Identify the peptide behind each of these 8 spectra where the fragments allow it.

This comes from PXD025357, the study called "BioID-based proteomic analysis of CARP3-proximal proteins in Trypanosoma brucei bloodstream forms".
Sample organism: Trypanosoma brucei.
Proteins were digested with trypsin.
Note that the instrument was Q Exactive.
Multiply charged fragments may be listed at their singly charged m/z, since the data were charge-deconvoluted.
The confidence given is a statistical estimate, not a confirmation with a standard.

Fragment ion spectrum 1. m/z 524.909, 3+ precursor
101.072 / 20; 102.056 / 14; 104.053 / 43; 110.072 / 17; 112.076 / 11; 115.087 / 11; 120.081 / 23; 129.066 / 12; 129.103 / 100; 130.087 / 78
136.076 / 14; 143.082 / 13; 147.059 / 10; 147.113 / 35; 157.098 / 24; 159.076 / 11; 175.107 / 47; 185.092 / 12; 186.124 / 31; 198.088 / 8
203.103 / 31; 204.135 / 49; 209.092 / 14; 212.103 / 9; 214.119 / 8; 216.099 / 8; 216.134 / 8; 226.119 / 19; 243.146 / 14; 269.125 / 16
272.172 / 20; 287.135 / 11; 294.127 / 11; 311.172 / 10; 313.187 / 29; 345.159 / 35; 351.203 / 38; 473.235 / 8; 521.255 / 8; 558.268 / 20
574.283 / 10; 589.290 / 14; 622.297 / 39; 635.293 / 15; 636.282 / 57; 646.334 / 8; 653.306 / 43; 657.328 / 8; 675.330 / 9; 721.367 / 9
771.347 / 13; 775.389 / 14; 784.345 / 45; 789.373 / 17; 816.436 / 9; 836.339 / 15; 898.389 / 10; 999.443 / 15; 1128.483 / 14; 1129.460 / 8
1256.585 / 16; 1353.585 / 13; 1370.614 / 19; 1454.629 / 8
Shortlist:
- TTNKETNMQC[+71.0371]FGK [75%]
Precursor neutral mass: 1571.705 Da
Explained peaks: 101.072 (imm Q) | 102.056 (imm E) | 104.053 (imm M) | 120.081 (imm F) | 129.103 (y1-H2O) | 130.087 (y1-NH3) | 147.113 (y1) | 175.107 (a2) | 185.092 (b2-H2O) | 186.124 (y2-H2O) | 198.088 (internal TN-H2O) | 203.103 (b2) | 204.135 (y2) | 214.119 (b4-H2O 2+) | 216.099 (internal TN) | 243.146 (internal NK) | 351.203 (y3) | 473.235 (internal TNKE) | 574.283 (b5) | 636.282 (y5-NH3) | 653.306 (y5) | 657.328 (b6-H2O) | 675.330 (b6) | 784.345 (y6) | 789.373 (b7) | 898.389 (y7) | 999.443 (y8) | 1128.483 (y9) | 1256.585 (y10) | 1353.585 (y11-NH3) | 1370.614 (y11) | 1454.629 (y12-NH3)

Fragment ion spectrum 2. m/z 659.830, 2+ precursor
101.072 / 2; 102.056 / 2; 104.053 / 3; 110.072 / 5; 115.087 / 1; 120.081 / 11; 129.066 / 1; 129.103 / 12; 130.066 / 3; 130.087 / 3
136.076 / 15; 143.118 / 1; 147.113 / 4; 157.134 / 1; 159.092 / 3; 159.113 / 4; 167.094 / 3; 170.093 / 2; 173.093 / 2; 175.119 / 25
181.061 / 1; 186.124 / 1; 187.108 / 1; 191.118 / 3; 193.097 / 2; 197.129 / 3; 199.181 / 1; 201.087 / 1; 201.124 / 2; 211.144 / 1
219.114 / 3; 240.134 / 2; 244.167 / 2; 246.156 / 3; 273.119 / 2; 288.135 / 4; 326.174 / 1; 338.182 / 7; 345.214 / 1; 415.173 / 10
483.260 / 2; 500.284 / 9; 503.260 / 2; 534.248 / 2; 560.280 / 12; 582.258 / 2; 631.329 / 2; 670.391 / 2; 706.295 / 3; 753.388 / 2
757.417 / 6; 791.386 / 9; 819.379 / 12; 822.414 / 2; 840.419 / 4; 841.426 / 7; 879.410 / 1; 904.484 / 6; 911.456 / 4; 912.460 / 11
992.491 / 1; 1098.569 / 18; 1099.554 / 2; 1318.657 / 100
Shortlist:
- GYH[+57.0215]FSGIPLDR [90%]
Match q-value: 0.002
Precursor neutral mass: 1317.645 Da
Explained peaks: 110.072 (imm H) | 120.081 (imm F) | 136.076 (imm Y) | 175.119 (y1) | 193.097 (a2) | 273.119 (y2-NH3) | 326.174 (internal PLD) | 415.173 (b3) | 483.260 (y4-NH3) | 500.284 (y4) | 670.391 (y6) | 706.295 (b6) | 757.417 (y7) | 791.386 (a7) | 819.379 (b7) | 904.484 (y8) | 1098.569 (y9) | 1318.657 (p)

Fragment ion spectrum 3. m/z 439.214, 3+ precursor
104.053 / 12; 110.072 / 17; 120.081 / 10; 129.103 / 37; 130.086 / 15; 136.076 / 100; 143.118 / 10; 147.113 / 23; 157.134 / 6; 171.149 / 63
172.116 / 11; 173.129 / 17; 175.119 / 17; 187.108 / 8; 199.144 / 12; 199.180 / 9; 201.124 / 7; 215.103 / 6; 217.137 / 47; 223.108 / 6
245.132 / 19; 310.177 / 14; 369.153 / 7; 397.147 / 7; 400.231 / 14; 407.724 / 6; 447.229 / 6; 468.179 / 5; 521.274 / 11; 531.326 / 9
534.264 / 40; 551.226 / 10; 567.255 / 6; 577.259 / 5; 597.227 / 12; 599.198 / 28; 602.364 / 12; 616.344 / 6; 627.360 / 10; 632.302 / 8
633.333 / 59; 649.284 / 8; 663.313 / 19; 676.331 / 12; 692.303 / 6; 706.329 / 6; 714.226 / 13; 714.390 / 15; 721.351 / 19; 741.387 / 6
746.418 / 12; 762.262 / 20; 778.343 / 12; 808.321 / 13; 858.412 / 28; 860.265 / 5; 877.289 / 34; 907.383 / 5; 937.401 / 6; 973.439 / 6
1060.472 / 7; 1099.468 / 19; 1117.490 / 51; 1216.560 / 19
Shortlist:
- VVGSDHAT[+27.9949]PNYK [90%]
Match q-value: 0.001
Precursor neutral mass: 1314.620 Da
Explained peaks: 110.072 (imm H) | 129.103 (y1-H2O) | 130.086 (y1-NH3) | 136.076 (imm Y) | 147.113 (y1) | 171.149 (a2) | 199.144 (b2) | 310.177 (y2) | 397.147 (internal GSDH) | 521.274 (y4) | 632.302 (y5-H2O) | 721.351 (y6) | 858.412 (y7) | 973.439 (y8) | 1060.472 (y9) | 1117.490 (y10) | 1216.560 (y11)

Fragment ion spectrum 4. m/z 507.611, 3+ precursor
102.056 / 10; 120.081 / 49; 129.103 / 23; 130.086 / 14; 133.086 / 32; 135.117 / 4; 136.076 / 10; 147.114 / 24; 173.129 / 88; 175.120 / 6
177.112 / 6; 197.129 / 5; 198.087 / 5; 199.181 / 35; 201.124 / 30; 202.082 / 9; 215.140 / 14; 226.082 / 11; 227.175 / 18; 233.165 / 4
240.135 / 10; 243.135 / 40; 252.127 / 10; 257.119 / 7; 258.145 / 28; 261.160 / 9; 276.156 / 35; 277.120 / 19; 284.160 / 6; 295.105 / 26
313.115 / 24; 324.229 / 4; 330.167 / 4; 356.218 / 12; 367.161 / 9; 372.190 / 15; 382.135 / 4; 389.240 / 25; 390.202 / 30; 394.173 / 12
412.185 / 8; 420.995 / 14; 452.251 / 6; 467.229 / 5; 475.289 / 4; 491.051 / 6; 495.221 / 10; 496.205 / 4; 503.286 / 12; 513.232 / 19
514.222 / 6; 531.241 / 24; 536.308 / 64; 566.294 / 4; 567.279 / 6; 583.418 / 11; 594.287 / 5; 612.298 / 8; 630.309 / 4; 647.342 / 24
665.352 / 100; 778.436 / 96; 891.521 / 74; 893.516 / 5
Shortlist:
- SLTNS[+27.9949]VLIEFLEK [40%]
- SLT[+27.9949]NSVLIEFLEK [40%]
- [+27.9949]-SLTNSVLIEFLEK [10%]
These differ only in where the modification sits.
Precursor neutral mass: 1519.811 Da
Explained peaks (best match): 102.056 (imm E) | 120.081 (imm F) | 129.103 (y1-H2O) | 130.086 (y1-NH3) | 147.114 (y1) | 173.129 (a2) | 197.129 (internal LT-H2O) | 199.181 (internal LI-CO) | 201.124 (b2) | 215.140 (internal LT) | 227.175 (internal LI) | 233.165 (internal FL-CO) | 243.135 (internal IE) | 258.145 (y2-H2O) | 261.160 (internal FL) | 276.156 (y2) | 277.120 (internal EF) | 284.160 (b3-H2O) | 356.218 (internal LIE) | 372.190 (internal IEF-H2O) | 389.240 (y3) | 390.202 (internal IEF) | 503.286 (internal LIEF) | 513.232 (b5-H2O) | 531.241 (b5) | 536.308 (y4) | 612.298 (b6-H2O) | 630.309 (b6) | 647.342 (y5-H2O) | 665.352 (y5) | 778.436 (y6) | 891.521 (y7)

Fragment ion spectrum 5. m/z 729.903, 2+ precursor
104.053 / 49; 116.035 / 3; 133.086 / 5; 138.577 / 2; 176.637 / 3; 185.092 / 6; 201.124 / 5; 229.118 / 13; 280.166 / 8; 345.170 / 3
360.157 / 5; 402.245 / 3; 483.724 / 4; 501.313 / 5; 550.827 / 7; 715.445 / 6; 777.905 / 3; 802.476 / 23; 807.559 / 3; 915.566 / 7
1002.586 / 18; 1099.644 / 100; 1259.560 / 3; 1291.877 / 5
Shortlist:
- [+27.9949]-SLMPSLSTLVNLR [55%]
- S[+27.9949]LMPSLSTLVNLR [30%]
These differ only in where the modification sits.
Precursor neutral mass: 1457.791 Da
Explained peaks (best match): 104.053 (imm M) | 116.035 (b1) | 185.092 (internal PS) | 201.124 (a2) | 229.118 (b2) | 360.157 (b3) | 402.245 (y3) | 501.313 (y4) | 715.445 (y6) | 802.476 (y7) | 915.566 (y8) | 1002.586 (y9) | 1099.644 (y10)

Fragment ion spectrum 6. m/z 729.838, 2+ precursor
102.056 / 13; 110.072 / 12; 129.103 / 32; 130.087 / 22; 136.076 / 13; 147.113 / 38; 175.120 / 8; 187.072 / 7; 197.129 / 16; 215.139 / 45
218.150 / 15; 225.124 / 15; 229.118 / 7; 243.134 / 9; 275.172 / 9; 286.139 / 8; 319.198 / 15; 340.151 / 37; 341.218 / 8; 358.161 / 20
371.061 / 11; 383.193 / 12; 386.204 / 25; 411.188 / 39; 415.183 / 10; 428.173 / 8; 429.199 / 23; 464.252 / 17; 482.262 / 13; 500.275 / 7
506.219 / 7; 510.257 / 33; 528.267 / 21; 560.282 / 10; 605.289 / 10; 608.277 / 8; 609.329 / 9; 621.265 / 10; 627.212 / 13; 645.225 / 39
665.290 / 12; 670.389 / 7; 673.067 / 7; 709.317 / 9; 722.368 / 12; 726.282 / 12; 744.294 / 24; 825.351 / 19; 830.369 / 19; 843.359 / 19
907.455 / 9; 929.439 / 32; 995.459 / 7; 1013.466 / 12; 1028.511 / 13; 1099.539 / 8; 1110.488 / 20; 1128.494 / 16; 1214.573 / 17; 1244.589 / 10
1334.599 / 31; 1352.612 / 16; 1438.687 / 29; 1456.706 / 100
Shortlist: no confident match
Precursor neutral mass: 1457.661 Da

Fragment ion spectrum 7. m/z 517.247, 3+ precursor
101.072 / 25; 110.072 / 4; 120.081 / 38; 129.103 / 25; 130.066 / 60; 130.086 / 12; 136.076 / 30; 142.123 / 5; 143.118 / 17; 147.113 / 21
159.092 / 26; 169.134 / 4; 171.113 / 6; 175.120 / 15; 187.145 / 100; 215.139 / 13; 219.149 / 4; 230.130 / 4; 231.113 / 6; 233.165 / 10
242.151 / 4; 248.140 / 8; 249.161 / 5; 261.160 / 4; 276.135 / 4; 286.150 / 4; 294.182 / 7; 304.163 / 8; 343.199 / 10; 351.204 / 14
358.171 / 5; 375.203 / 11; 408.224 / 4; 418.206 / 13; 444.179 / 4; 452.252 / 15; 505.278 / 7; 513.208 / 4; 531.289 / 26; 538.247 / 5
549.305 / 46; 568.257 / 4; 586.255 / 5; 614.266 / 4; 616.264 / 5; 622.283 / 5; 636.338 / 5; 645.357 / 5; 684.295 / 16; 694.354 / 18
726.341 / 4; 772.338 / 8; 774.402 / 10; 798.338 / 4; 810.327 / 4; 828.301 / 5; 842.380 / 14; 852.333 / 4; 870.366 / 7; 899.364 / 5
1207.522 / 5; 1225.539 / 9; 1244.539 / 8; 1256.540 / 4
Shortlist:
- TIQFVDWSPTGFK with an aluminium ion in place of three protons (+23.958 Da); the site is not settled [90%]
Precursor neutral mass: 1548.719 Da
Explained peaks: 101.072 (imm Q) | 120.081 (imm F) | 129.103 (y1-H2O) | 130.086 (y1-NH3) | 147.113 (y1) | 159.092 (imm W) | 187.145 (a2) | 215.139 (b2) | 242.151 (internal IQ) | 248.140 (internal QF-CO) | 276.135 (internal QF) | 294.182 (y2) | 343.199 (b3) | 351.204 (y3) | 375.203 (internal QFV) | 452.252 (y4) | 531.289 (y5-H2O) | 549.305 (y5) | 636.338 (y6)

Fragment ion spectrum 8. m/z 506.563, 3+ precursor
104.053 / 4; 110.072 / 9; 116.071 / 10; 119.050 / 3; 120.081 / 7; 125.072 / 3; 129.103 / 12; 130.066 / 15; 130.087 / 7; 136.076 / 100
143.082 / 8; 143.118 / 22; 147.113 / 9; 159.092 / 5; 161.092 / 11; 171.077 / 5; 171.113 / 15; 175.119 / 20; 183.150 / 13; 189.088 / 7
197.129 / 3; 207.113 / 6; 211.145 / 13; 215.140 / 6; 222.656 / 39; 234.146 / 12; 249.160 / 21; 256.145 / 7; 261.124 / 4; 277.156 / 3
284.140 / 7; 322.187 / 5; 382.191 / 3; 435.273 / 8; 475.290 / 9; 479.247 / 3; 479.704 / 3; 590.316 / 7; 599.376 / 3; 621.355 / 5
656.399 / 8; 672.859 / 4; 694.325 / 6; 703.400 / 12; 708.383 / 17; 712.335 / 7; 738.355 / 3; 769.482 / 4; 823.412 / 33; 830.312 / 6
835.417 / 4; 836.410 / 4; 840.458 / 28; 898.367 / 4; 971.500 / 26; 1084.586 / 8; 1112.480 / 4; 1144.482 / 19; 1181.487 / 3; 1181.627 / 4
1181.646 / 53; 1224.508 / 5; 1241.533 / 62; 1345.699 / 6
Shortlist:
- YLPWMDEDIRR, carrying an aluminium ion in place of three protons (+23.958 Da) at an undetermined site [90%]
Precursor neutral mass: 1516.667 Da
Explained peaks: 104.053 (imm M) | 136.076 (imm Y) | 159.092 (imm W) | 175.119 (y1) | 222.656 (y3 2+) | 249.160 (a2) | 277.156 (b2) | 479.704 (y7 2+) | 694.325 (y5-H2O) | 712.335 (y5) | 1144.482 (y8) | 1224.508 (y9-NH3) | 1241.533 (y9)